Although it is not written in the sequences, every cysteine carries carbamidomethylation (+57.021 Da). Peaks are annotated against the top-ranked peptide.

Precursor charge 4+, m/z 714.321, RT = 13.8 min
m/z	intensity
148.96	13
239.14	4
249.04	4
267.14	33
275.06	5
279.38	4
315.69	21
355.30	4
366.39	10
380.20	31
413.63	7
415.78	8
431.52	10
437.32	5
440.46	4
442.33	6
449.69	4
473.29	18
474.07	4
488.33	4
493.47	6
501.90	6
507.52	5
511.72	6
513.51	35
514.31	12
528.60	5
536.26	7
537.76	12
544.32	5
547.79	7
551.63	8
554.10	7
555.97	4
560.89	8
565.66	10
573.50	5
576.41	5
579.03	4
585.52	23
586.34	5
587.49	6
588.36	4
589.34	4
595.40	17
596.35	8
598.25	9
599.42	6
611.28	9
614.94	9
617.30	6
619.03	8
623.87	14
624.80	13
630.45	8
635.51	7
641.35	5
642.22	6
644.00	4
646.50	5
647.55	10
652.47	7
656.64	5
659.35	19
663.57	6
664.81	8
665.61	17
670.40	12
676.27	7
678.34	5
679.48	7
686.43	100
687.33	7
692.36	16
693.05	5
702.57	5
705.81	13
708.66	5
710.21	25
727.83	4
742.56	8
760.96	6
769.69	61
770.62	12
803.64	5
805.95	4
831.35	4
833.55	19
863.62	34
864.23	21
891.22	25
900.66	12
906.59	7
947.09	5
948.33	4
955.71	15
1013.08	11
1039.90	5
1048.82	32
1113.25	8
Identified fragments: 585.52 y5, 769.69 y13(2+), 513.51 y13(3+), 833.55 y15(2+) +GA, 891.22 y16(2+) +D, 955.71 y17(2+) +E, 1013.08 y18(2+) +D, 1048.82 y19(2+) +A, 863.62 y23(3+), 267.14 b2 +HE, 630.45 b5 +PEH, 315.69 b5(2+), 380.20 b6(2+) +E, 415.78 b7(2+) +A, 473.29 b8(2+) +D, 537.76 b9(2+) +E, 595.40 b10(2+) +D, 623.87 b11(2+) +G, 659.35 b12(2+) +A, 900.66 b16(2+), 239.14 a2, 586.34 y5 iso1
Best hit: HEPEHEADEDGAPQEQRQDAQGQPR (good)
Elemental formula: C114H172N40O47; Calculated mass: 2853.2299 Da; Source protein: GTPase Era (era, A0A1P8QUH7); Position in protein: 4-28

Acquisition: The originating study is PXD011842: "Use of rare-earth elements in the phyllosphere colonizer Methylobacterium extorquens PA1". The sample was taken from Methylorubrum extorquens PA1. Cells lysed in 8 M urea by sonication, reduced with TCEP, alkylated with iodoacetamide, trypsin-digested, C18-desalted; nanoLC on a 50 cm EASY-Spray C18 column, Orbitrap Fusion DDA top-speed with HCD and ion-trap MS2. Conditions of this sample: strain: PA1; material: bacterial cells. Proteolysis was carried out with trypsin. Acquisition details: instrument Orbitrap Fusion, fragmentation HCD. Expect fragment mass errors of up to 0.5 m/z.